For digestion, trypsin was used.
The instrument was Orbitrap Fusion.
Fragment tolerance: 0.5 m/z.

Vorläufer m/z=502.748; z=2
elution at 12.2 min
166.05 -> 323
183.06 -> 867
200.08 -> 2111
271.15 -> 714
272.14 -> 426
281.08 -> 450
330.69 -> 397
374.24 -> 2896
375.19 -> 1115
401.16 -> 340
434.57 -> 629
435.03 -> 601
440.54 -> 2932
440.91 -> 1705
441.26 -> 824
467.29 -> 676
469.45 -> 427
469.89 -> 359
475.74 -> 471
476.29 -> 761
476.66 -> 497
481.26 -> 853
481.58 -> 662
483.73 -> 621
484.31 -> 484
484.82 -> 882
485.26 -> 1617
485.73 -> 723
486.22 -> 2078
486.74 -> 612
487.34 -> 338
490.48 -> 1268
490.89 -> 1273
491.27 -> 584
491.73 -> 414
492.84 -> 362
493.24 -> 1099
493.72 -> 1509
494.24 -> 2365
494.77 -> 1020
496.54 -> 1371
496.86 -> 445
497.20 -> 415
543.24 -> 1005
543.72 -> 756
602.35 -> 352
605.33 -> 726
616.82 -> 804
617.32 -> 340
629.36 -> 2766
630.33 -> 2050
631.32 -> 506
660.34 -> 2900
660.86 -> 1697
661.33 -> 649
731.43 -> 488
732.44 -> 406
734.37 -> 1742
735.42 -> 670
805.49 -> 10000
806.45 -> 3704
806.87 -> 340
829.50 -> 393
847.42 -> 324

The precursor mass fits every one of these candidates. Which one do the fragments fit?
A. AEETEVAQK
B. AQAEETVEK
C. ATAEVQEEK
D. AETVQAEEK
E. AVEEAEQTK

Answer: B
Matched b and y ions: 1 for A, 9 for B, 1 for C, 3 for D and 2 for E.

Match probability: 99%
Assigned peaks: {"375.19": "y(3)", "476.29": "y(4)", "605.33": "y(5)", "734.37": "y(6)", "805.49": "y(7)", "467.29": "y(8)^2", "200.08": "b(2)", "271.15": "b(3)", "183.06": "b(2)-NH3", "493.72": "parent-H2O^2", "735.42": "y(6) M+1", "806.45": "y(7) M+1"}